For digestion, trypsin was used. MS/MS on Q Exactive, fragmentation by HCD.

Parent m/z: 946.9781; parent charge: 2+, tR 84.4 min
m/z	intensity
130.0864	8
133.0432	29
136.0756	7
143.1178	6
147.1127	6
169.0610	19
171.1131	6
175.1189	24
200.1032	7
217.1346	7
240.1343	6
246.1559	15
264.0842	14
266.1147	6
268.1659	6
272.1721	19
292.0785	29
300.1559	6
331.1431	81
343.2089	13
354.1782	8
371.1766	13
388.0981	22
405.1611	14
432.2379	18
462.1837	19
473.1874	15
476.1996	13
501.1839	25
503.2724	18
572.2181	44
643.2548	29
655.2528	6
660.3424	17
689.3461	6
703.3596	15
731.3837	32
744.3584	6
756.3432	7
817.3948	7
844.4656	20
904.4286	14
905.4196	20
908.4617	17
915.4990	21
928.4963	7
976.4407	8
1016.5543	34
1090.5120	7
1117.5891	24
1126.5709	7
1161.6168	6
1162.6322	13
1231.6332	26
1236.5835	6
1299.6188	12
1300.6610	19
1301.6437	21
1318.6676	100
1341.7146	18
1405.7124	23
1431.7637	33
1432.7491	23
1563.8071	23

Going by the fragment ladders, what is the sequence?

The precursor ion at m/z 946.9781 carries charge 2+, so its neutral mass is 1891.942 Da.

y series | from C-terminus | start H2O + H+ (19.018):
y1 175.1189: +156.1011 = R
y2 246.1559: +71.0370 = A
y3 432.2379: +186.0820 = W
y4 503.2724: +71.0345 = A
y6 731.3837: +228.1113 = a gap that may be D + L/I, or E + V, or M + P (this step gives no order)
y7 844.4656: +113.0819 = L/I
y8 915.4990: +71.0334 = A
y9 1016.5543: +101.0553 = T
y10 1117.5891: +101.0348 = T
y11 1231.6332: +114.0441 = N
y12 1318.6676: +87.0344 = S
y13 1431.7637: +113.0961 = L/I
Remaining mass between the last y ion and MH+: 461.19 = a stretch that the mass alone does not identify

The b-ion series, read from the N-terminus, with a start of 1.007 (one proton):
b2 171.1131: +170.1058 = a gap that may be A + V, or G + L/I (this step gives no order)
b3 331.1431: +160.0300 = C(+57.02)
b4 462.1837: +131.0406 = M

Partial sequence: [gap 170.1058]C[+57.0215]MLSNTTAL[gap 228.1113]AWAR. Read L as L or I.

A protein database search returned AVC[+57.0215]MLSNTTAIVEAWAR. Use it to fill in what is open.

170.1058 Da is AV, whose residues add up to 170.106.
228.1113 Da is VE, whose residues add up to 228.111.
Its calculated mass is 1891.928 Da, and the precursor gives 1891.942.

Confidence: very likely, 90%
Fragment matches: 1318.6676 [y12], 331.1431 [b3], 1016.5543 [y9], 1431.7637 [y13], 731.3837 [y6], 292.0785 [int(C[+57.0215]M)], 133.0432 [imm(C(cam))], 1231.6332 [y11], 1117.5891 [y10], 175.1189 [y1], 1301.6437 [y12-NH3], 915.4990 [y8], 844.4656 [y7], 462.1837 [b4], 1300.6610 [y12-H2O], 432.2379 [y3], 503.2724 [y4], 246.1559 [y2], 405.1611 [int(C[+57.0215]ML)], 264.0842 [int(C[+57.0215]M-CO)], 300.1559 [int(VEA)], 171.1131 [b2], 143.1178 [a2]